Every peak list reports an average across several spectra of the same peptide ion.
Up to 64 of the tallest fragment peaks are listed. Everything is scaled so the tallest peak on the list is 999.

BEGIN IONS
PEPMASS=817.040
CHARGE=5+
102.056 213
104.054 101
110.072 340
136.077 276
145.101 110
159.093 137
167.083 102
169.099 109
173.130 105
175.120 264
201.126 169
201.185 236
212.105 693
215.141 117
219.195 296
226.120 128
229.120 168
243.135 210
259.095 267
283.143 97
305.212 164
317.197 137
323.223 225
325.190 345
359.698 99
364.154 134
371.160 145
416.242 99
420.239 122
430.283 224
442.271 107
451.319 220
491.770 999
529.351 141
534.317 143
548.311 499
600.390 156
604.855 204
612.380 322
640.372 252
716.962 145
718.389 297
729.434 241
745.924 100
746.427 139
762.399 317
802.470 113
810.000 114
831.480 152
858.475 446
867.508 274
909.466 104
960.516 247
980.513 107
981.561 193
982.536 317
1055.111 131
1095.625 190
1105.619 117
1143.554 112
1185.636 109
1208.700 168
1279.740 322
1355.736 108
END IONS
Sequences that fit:
- [+304.2054]-HGLPASDIIAPNLVELEILC[+57.0215]EHAVNNVEEAVLAAR, 99%
Monoisotopic mass: 4080.1621 Da; Cleavages seen: 18 of 34; Taxon: Escherichia coli; Stretches of unproven order: G2-L3, P4-S6, P11-N12, V14-H22, A23-V24, N25-V27
Assigned peaks: 102.056 (imm E), 110.072 (imm H), 169.099 (internal PA), 175.120 (y(1)), 201.126 (internal DI-CO), 212.105 (internal PN), 215.141 (internal EL-CO), 229.120 (internal DI), 243.135 (internal EL), 259.095 (internal EE), 283.143 (internal APN), 305.212 (intact tag), 317.197 (y(3)), 325.190 (internal PNL), 371.160 (internal PASD), 430.283 (y(4)), 442.271 (b(1)), 491.770 (b(7)++), 529.351 (y(5)), 548.311 (b(8)++), 600.390 (y(6)), 604.855 (b(9)++), 612.380 (b(3)), 640.372 (b(10)++), 729.434 (y(7)), 745.924 (b(12)++), 746.427 (b(12)++ isotope), 802.470 (b(13)++), 858.475 (y(8)), 867.508 (b(6)), 982.536 (b(7)), 1095.625 (b(8)), 1185.636 (y(11)), 1208.700 (b(9)), 1279.740 (b(10)), 1355.736 (y(13))

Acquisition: The sample analysed here came from Escherichia coli. Fragmented by HCD.